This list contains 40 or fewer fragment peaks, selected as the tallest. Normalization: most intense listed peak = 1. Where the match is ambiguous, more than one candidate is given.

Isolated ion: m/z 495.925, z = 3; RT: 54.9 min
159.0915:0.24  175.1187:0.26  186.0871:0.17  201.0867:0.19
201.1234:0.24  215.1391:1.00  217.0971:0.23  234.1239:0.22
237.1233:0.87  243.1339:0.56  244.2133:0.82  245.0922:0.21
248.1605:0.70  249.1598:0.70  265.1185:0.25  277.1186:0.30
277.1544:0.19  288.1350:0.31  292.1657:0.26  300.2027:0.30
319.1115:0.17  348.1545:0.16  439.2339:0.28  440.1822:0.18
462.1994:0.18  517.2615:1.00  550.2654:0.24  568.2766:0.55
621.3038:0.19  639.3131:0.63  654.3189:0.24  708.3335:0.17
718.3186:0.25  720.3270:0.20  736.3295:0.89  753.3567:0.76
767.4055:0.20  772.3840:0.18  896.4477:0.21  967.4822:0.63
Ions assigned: 248.1605 y2, 517.2615 y5, 654.3189 y6, 767.4055 y7, 896.4477 y8, 967.4822 y9, 243.1339 b2, 215.1391 a2
Ranked matches:
1) IEYLAELHPGDTK: 99%
PTMs: none
Elemental formula: C67H104N16O22
Theoretical neutral mass: 1484.7511 Da
Intensity explained: 30%
Bonds covered: 7 of 12
From protein: MIT domain protein (EHI_093860, C4LYH7)
Location: 63-75
Likely also present: KYFEANFA, 2+, precursor 495.24. Ions: 237.1233 y2, 292.1657 b2, 439.2339 b3, 568.2766 b4, 639.3131 b5, 753.3567 b6

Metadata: The sample was taken from Entamoeba histolytica HM-1:IMSS. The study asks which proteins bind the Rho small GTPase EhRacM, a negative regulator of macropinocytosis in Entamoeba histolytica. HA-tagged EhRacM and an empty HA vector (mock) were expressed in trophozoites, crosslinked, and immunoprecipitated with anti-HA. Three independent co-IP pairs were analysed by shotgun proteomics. Conditions of this sample: strain: HM-1:IMSS; material: trophozoites; genotype: empty vector (pEhEx-HA mock); treatment: DSP crosslinking; medium: BIS medium; extract: anti-HA co-immunoprecipitation eluate. The protease here was trypsin. The mass spectrometer was Orbitrap Fusion Lumos.